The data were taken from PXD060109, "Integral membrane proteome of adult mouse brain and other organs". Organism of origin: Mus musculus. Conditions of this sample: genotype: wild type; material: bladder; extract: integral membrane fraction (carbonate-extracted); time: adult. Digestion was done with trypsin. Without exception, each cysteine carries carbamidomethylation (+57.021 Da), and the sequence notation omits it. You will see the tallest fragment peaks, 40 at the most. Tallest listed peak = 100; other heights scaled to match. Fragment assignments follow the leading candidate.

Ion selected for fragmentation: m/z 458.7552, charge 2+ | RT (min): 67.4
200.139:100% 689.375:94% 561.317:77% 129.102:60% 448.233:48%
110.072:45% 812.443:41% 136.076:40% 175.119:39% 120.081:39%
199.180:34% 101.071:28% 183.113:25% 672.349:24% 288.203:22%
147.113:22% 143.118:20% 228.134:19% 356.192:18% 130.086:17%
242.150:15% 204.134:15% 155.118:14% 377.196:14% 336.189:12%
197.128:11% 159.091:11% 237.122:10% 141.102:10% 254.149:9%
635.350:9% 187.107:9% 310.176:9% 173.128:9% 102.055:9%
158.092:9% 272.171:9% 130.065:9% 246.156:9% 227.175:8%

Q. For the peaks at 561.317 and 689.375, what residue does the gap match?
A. A difference of 128.058 is observed; it matches glutamine (Q), residue mass 128.059.

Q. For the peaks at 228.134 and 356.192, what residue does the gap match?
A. The spacing comes out at 128.058. That corresponds to glutamine (Q), residue mass 128.059.

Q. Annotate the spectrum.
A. y1 175.119; y2 246.156; y3 377.196; y4 448.233; y5 561.317; y6 689.375; b2 228.134; b3 356.192; y1-NH3 158.092; y6-NH3 672.349; a2 200.139; LQ internal 242.150; Imm-Q 101.071

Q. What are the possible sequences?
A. NLQLAMAR
Chance of being right: 0.99